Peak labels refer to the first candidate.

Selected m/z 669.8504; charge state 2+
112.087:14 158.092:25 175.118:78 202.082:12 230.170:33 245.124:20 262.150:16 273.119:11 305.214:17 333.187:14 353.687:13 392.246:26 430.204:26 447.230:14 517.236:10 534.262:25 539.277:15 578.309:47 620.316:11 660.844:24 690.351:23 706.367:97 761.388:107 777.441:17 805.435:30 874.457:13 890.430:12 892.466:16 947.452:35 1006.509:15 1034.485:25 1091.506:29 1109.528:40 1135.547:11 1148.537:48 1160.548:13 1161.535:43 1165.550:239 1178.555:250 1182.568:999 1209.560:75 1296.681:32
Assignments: y1 +R at 175.118, y2 +S at 262.150, y3 +A at 333.187, y4 +N at 447.230, y5 +S at 534.262, y7 +GV at 690.351, y8 +A at 761.388, y9 +E at 890.430, y10 +G at 947.452, b1 +(+304.21)-S at 392.246, b3 +GE at 578.309, b5 +AG at 706.367, b6 +V at 805.435, b7 +S at 892.466, b8 +N at 1006.509, y1-NH3 at 158.092, y2-NH3 at 245.124, y4-NH3 at 430.204, y5-NH3 at 517.236, b7-H2O at 874.457, a6 at 777.441, parent-H2O^2 at 660.844, internal SNA at 273.119, Imm-R-NH3 at 112.087, intact tag at 305.214
Interpretation: (+304.21)-SGEAGVSNASR, near certain, 99%
Monoisotopic mass: 1337.6860 Da
Precursor mass error: +0.2 ppm
Intensity explained: 28%
Cleavages seen: 10 of 10
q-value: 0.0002
From protein: PH-interacting protein (Phip, Q8VDD9)
Residues: 659-669

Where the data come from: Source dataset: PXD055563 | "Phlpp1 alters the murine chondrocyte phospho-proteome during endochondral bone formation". The sample was obtained from Mus musculus. Sample conditions: material: chondrocytes; extract: total protein (unenriched); fraction: 01. The sample was digested using trypsin. Instrument for these spectra: Orbitrap Fusion Lumos.